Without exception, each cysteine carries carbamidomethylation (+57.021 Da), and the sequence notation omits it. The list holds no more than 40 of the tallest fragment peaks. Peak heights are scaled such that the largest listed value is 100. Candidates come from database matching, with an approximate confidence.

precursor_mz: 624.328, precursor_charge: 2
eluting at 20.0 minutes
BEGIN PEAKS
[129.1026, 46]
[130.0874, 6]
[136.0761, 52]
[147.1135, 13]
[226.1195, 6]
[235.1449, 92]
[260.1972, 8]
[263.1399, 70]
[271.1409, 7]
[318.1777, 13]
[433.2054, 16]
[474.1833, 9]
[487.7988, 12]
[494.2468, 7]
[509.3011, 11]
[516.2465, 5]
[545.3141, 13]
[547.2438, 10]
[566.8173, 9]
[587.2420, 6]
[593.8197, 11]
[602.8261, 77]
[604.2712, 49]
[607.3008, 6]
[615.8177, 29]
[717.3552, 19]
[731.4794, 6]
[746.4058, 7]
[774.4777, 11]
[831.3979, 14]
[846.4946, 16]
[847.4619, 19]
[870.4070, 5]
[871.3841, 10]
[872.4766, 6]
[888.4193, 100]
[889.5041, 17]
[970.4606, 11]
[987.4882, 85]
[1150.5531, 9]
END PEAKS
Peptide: DDKDTIEK(+43.01)LK - 0.40
Measured neutral mass: 1246.641 Da
What each peak is: y1-H2O 129.1026; y1-NH3 130.0874; y1 147.1135; y2 260.1972; b4 474.1833; y8(2+) 509.3011; y9(2+) 566.8173; prec-NH3(2+) 615.8177; y6 774.4777; y7-NH3 872.4766; y7 889.5041; b8-H2O 970.4606

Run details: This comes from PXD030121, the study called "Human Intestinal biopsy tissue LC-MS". Derived from Homo sapiens. Experimental condition: material: colon biopsy tissue; clinical group: severe ulcerative colitis; treatment: none (no infliximab history). The peptides come from proteins digested with trypsin. MS instrument: Orbitrap Exploris 480 | fragmentation: HCD.